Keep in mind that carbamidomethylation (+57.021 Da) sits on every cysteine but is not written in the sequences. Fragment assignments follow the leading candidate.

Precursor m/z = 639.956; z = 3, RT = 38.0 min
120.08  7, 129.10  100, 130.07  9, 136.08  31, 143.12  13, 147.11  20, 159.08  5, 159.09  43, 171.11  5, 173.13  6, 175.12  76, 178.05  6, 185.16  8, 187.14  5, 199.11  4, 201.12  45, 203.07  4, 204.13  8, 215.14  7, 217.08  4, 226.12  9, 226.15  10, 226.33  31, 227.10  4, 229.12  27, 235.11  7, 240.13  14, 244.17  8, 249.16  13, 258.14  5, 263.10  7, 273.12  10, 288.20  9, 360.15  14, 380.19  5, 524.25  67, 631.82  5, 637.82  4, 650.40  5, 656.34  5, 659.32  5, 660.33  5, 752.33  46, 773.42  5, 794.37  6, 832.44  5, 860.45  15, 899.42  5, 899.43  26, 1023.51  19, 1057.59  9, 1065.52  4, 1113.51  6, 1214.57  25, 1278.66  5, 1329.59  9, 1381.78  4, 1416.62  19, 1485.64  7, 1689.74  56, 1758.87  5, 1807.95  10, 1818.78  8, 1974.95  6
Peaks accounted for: y1+ 175.12 | y5+ 656.34 | y7+ 899.43 | y9+ 1113.51 | y10+ 1214.57 | y11+ 1329.59 | y12+ 1416.62 | y13++ 752.33 | y14+ 1689.74 | y15+ 1818.78 | b2+ 229.12 | y13-H2O+ 1485.64 | a2+ 201.12 | SD internal 203.07 | DT internal 217.08 | immonium W 159.09
Putative IDs:
  VEWSSDTVDNEHMGRR [99%]
PTMs: none
Intensity explained: 42%
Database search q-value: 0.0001
Precursor neutral mass: 1916.846 Da

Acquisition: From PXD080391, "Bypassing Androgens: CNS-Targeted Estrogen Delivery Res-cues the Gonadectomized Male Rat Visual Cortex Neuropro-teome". This sample is of Rattus norvegicus origin. Recorded for this sample: strain: Brown Norway; material: visual cortex. Protease used: trypsin. Instrument | Orbitrap Exploris 480.